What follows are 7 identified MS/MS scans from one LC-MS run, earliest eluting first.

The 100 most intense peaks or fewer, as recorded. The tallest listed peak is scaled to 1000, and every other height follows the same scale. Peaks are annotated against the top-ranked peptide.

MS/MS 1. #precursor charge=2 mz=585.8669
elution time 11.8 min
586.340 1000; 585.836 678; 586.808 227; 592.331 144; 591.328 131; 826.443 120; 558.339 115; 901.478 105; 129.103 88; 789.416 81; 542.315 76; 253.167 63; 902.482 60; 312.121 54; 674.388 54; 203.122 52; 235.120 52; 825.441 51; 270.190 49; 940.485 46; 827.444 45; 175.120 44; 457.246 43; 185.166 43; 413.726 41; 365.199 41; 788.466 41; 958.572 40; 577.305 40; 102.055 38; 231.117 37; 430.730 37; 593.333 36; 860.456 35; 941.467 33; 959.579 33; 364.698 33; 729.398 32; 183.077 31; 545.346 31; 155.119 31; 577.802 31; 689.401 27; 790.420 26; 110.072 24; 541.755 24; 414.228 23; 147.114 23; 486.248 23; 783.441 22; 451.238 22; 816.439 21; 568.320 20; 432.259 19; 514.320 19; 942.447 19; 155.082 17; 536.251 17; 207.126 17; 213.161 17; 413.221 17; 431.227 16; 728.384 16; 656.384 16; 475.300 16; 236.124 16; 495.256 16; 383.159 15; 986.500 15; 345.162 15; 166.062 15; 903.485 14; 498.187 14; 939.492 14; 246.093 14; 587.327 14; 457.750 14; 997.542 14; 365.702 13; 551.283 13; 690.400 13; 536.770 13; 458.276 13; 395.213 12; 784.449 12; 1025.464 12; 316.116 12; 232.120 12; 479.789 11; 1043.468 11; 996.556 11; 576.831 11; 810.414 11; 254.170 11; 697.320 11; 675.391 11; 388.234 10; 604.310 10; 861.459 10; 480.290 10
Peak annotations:
- 147.114: y1+
- 545.346: y6+
- 689.401: y8+
- 788.466: y9+
- 958.572: y11+
- 479.789: y11++
- 213.161: b2+
- 129.103: y1-H2O+
- 475.300: b11-H2O++
- 185.166: a2+
- 480.290: y11++ isotope
- 690.400: y8+ isotope
- 959.579: y11+ isotope
Ranked matches:
- VIGIVSGKGGVGK	good
Probably mixed in: VMNPHPFTAR/2 at m/z 585.30, with y1+ 175.120, b2+ 231.117, b3+ 345.162, y5+ 591.328, y6+ 728.384, y7+ 825.441

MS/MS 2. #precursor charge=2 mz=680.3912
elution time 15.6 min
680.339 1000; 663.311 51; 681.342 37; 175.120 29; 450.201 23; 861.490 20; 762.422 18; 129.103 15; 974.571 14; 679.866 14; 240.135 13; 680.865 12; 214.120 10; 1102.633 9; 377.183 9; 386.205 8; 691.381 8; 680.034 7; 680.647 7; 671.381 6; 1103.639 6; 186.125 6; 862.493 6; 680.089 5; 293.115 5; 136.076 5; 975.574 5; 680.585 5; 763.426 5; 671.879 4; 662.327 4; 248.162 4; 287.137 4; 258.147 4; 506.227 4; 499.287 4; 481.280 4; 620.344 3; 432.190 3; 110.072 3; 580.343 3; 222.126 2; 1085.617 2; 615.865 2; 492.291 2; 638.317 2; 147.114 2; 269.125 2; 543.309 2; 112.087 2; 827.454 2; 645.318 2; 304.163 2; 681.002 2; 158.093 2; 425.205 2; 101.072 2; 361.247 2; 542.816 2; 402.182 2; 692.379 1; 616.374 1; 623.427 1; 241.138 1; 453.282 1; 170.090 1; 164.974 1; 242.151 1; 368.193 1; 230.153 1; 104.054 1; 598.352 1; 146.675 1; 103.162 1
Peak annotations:
- 147.114: y1+
- 248.162: y2+
- 361.247: y3+
- 492.291: y4+
- 620.344: y5+
- 691.381: y6+
- 762.422: y7+
- 861.490: y8+
- 974.571: y9+
- 1102.633: y10+
- 615.865: y11++
- 258.147: b2+
- 386.205: b3+
- 499.287: b4+
- 598.352: b5+
- 129.103: y1-H2O+
- 1085.617: y10-NH3+
- 542.816: y10-H2O++
- 543.309: y10-NH3++
- 240.135: b2-H2O+
- 368.193: b3-H2O+
- 481.280: b4-H2O+
- 580.343: b5-H2O+
- 230.153: a2+
- 671.381: p-H2O++
- 242.151: internal QL
- 402.182: internal AAQM
- 101.072: Imm-Q
- 104.054: Imm-M
- 241.138: b2-H2O+ isotope
- 671.879: p-H2O++ isotope
- 692.379: y6+ isotope
- 763.426: y7+ isotope
- 862.493: y8+ isotope
- 975.574: y9+ isotope
- 1103.639: y10+ isotope
Ranked matches:
- EKQLVAAQMITK	firm

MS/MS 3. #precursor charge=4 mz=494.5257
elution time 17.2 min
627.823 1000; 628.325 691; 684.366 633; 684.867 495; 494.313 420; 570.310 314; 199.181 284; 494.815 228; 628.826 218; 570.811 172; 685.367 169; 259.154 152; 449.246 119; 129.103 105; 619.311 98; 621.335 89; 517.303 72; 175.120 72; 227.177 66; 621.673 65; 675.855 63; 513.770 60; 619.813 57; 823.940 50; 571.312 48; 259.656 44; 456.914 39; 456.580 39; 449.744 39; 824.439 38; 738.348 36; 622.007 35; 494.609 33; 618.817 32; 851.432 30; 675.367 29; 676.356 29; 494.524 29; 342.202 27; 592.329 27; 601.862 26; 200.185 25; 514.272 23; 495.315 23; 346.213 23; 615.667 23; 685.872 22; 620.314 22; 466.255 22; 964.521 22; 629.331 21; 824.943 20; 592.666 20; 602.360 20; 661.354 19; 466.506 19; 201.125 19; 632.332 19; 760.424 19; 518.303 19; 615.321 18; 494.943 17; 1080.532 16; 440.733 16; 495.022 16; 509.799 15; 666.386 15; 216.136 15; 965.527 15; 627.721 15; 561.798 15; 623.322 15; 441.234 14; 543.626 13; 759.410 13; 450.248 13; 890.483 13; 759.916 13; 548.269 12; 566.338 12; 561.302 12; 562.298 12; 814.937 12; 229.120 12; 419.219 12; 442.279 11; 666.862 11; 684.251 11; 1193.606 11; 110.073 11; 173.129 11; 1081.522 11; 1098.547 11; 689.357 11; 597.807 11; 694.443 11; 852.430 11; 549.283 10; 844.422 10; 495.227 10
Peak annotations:
- 346.213: y4+
- 548.269: y6+
- 661.354: y7+
- 890.483: y9+
- 509.799: y10++
- 566.338: y11++
- 601.862: y12++
- 666.386: y13++
- 759.410: y15++
- 823.940: y16++
- 592.329: y17+++
- 621.335: y18+++
- 466.255: y18++++
- 201.125: b2+
- 844.422: b8+
- 129.103: y1-H2O+
- 814.937: y16-H2O++
- 173.129: a2+
- 494.524: p++++
- 466.506: y18++++ isotope
- 592.666: y17+++ isotope
- 602.360: y12++ isotope
- 621.673: y18+++ isotope
- 622.007: y18+++ 2nd isotope
- 759.916: y15++ isotope
- 824.439: y16++ isotope
- 824.943: y16++ 2nd isotope
Ranked matches:
- ISKEDAEALKTKLSDAGAK	good
Probably mixed in: ILDLEHKDWRR/3 at m/z 494.27, with y1+ 175.120, b2+ 227.177, b3+ 342.202, y3+ 517.303, y4+ 632.332, y5+ 760.424, b8+ 964.521

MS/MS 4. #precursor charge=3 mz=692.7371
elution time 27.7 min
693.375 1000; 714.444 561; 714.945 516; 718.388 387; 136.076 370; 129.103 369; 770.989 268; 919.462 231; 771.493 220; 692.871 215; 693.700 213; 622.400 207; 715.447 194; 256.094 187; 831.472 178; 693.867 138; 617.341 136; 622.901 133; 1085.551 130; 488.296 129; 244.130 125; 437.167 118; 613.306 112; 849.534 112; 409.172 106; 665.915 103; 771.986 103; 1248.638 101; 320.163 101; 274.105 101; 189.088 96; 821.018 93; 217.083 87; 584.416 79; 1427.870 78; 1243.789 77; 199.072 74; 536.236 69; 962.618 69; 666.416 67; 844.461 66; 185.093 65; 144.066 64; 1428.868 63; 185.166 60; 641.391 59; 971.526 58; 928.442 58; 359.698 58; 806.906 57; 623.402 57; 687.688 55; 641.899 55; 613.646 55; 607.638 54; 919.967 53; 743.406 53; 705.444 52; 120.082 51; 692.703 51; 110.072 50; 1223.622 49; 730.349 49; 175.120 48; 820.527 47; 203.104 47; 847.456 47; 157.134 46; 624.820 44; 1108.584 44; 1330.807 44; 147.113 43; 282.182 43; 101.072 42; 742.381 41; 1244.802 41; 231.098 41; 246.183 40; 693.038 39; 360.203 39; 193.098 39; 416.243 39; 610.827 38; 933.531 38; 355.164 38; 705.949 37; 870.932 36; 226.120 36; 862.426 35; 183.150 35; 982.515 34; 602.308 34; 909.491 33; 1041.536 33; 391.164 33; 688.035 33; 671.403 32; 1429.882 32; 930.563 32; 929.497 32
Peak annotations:
- 147.113: y1+
- 246.183: y2+
- 584.416: y5+
- 849.534: y7+
- 962.618: y8+
- 1243.789: y11+
- 622.400: y11++
- 665.915: y12++
- 1427.870: y13+
- 714.444: y13++
- 770.989: y14++
- 820.527: y15++
- 930.563: y17++
- 217.083: b2+
- 274.105: b3+
- 437.167: b4+
- 536.236: b5+
- 129.103: y1-H2O+
- 705.444: y13-H2O++
- 199.072: b2-H2O+
- 256.094: b3-H2O+
- 189.088: a2+
- 409.172: a4+
- 282.182: internal PAL
- 320.163: internal GYV
- 101.072: Imm-Q
- 110.072: Imm-H
- 136.076: Imm-Y
- 622.901: y11++ isotope
- 623.402: y11++ 2nd isotope
- 666.416: y12++ isotope
- 705.949: y13-H2O++ isotope
- 714.945: y13++ isotope
- 715.447: y13++ 2nd isotope
- 771.493: y14++ isotope
- 1244.802: y11+ isotope
- 1428.868: y13+ isotope
- 1429.882: y13+ 2nd isotope
Ranked matches:
- DTGYVLPSPALLHQPIKVK	firm
Probably mixed in: KLPQEFIDNYLTEGGARK/3 at m/z 693.71, with y5+ 488.296, y6+ 617.341, y7+ 718.388, b6+ 743.406, y8+ 831.472, b8+ 971.526, y10+ 1108.584, b10+ 1248.638

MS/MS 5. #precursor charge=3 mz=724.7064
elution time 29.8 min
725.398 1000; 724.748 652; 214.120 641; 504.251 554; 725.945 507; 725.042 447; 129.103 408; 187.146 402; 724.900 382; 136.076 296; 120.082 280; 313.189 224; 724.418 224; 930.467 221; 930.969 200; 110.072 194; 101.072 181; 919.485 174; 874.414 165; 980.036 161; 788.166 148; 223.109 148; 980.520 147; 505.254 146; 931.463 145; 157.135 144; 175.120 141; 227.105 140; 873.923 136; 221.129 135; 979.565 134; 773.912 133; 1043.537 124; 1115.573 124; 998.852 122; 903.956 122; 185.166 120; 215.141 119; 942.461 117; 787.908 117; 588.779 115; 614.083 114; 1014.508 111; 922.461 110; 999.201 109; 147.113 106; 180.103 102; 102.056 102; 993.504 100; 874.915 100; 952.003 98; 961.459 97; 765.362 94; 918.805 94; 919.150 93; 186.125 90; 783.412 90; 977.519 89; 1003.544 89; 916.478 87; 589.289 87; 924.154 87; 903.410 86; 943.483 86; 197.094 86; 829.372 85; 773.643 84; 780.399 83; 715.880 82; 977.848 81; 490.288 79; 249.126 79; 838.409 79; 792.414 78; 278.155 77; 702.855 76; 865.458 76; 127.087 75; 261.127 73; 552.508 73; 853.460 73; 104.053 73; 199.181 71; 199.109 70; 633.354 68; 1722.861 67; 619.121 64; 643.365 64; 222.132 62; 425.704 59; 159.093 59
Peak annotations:
- 147.113: y1+
- 278.155: y2+
- 504.251: y4+
- 780.399: y6+
- 1014.508: y8+
- 838.409: y14++
- 873.923: y15++
- 930.467: y16++
- 214.120: b2+
- 313.189: b3+
- 129.103: y1-H2O+
- 261.127: y2-NH3+
- 425.704: y7-NH3++
- 197.094: b2-NH3+
- 186.125: a2+
- 102.056: Imm-E
- 104.053: Imm-M
- 120.082: Imm-F
- 136.076: Imm-Y
- 505.254: y4+ isotope
- 930.969: y16++ isotope
- 931.463: y16++ 2nd isotope
Ranked matches:
- VNVIATSEDKTFSYIPEMK	firm

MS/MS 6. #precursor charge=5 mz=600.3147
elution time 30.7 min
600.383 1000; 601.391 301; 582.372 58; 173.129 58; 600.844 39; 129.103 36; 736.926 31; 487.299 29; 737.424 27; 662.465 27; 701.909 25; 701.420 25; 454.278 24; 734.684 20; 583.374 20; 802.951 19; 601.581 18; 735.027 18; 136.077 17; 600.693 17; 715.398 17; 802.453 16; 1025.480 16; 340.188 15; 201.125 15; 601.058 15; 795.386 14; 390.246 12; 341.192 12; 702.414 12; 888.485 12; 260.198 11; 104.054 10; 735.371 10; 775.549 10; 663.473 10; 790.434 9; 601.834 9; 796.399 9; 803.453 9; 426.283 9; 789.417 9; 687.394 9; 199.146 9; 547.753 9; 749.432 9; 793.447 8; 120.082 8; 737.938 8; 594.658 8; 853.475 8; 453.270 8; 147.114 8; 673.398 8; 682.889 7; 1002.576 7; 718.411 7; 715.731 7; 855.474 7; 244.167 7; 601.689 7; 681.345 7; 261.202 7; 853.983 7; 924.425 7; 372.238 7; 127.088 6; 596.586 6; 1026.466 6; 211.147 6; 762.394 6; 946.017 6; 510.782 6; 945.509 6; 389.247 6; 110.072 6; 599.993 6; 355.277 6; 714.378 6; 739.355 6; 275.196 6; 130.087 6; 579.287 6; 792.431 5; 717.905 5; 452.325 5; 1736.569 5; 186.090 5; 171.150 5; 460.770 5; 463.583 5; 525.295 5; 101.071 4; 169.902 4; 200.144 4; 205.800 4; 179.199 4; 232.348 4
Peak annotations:
- 147.114: y1+
- 802.453: y7+
- 701.420: y13++
- 736.926: y14++
- 888.485: y17++
- 945.509: y18++
- 201.125: b2+
- 129.103: y1-H2O+
- 130.087: y1-NH3+
- 793.447: y15-H2O++
- 1025.480: b21-H2O++
- 173.129: a2+
- 104.054: Imm-M
- 110.072: Imm-H
- 737.424: y14++ isotope
- 803.453: y7+ isotope
- 946.017: y18++ isotope
Ranked matches:
- SLGSANPHNMVNATMAGLTSLKRAEEVAK	good

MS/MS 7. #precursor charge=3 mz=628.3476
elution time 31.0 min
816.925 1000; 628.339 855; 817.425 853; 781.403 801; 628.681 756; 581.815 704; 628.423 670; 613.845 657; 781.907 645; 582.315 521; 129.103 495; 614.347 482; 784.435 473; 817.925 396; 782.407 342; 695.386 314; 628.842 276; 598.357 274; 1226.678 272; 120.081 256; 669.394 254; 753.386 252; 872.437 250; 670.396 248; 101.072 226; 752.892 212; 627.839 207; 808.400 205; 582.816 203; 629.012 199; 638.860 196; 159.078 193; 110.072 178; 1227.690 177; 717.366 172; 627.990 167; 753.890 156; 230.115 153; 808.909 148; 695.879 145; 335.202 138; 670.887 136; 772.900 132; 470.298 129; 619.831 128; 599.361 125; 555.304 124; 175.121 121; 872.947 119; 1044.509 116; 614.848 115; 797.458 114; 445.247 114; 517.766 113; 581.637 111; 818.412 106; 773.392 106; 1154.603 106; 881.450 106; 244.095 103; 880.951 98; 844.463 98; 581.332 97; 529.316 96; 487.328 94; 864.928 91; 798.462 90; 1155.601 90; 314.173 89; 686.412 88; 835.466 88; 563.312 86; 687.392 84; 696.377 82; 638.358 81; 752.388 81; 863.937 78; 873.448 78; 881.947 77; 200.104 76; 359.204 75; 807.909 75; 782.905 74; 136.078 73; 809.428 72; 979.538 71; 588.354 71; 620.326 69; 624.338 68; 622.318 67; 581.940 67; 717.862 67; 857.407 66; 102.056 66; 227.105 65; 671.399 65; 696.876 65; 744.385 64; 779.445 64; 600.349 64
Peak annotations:
- 175.121: y1+
- 159.078: b2+
- 598.357: b6+
- 669.394: b7+
- 335.202: b7++
- 1226.678: b12+
- 613.845: b12++
- 695.386: b13++
- 581.332: b6-NH3+
- 555.304: b11-H2O++
- 102.056: Imm-E
- 136.078: Imm-Y
- 599.361: b6+ isotope
- 614.347: b12++ isotope
- 614.848: b12++ 2nd isotope
- 1227.690: b12+ isotope
Ranked matches:
- SALRLGAEEVTVYYRR	good

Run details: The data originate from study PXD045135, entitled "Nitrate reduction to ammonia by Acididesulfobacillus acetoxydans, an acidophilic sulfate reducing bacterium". Sample origin: Acididesulfobacillus acetoxydans. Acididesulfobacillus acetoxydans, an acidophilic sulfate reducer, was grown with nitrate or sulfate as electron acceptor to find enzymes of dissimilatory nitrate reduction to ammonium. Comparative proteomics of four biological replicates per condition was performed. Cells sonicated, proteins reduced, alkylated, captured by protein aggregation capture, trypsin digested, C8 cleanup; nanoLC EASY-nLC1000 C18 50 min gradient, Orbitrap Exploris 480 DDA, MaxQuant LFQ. Experimental condition: strain: DSM 29876; material: cells; medium: anoxic basal medium with glycerol and yeast extract; time: mid-exponential phase; treatment: sulfate as electron acceptor (20 mM sulfate). Protease for the digest: trypsin. Fragment spectra were generated by HCD and measured on Orbitrap Exploris 480.